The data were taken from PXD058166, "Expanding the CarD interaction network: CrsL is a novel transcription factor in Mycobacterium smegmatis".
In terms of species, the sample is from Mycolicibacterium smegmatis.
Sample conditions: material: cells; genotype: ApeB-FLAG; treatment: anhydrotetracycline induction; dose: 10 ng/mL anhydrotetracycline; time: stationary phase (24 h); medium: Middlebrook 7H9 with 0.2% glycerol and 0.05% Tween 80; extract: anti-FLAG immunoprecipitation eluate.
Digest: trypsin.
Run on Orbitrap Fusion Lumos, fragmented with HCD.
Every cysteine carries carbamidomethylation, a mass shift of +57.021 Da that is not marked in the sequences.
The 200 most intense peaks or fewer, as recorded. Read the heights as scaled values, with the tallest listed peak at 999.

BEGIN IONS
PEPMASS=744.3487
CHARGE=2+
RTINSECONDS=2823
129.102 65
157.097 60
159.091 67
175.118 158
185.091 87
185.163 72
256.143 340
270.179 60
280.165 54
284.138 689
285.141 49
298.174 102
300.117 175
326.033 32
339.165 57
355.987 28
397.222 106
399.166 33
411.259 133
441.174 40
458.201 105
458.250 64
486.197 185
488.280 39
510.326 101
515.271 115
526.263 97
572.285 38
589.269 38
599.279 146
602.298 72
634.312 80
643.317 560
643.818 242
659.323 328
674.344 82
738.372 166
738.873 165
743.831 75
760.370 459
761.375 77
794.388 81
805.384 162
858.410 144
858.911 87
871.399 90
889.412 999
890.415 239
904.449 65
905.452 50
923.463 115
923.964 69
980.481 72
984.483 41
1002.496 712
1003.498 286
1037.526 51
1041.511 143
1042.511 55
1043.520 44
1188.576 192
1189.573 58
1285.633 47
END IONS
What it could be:
1. SDPWIETGSGPWR, 99%
Elemental formula: C67H94N18O21; Theoretical neutral mass: 1486.6841 Da; Mass error: -0.8 ppm; Bonds covered: 10 of 12; Residues whose order the peaks leave open: S1-D2, P11-W12
Identified fragments: {"175.118": "y1", "458.250": "y3", "515.271": "y4", "602.298": "y5", "659.323": "y6", "760.370": "y7", "889.412": "y8", "1002.496": "y9", "1188.576": "y10", "1285.633": "y11", "643.317": "y11^2", "300.117": "b3", "486.197": "b4", "599.279": "b5", "871.399": "y8-H2O", "984.483": "y9-H2O", "634.312": "y11-H2O^2", "458.201": "a4", "256.143": "internal PW-CO", "284.138": "internal PW", "397.222": "internal PWI", "399.166": "internal DPW", "526.263": "internal PWIE", "159.091": "imm W", "285.141": "internal PW isotope", "643.818": "y11^2 isotope", "761.375": "y7 isotope", "890.415": "y8 isotope", "1003.498": "y9 isotope", "1189.573": "y10 isotope"}
Probable second peptide in the scan: SPILVGGQM[Oxidation]LNLQEPSHLHVMGEVVDR (4+, m/z 743.63): b2 185.091, b3 298.174, b4 411.259, y4 488.280, b5 510.326, y6 674.344, y7 805.384, y8 904.449, y9 1041.511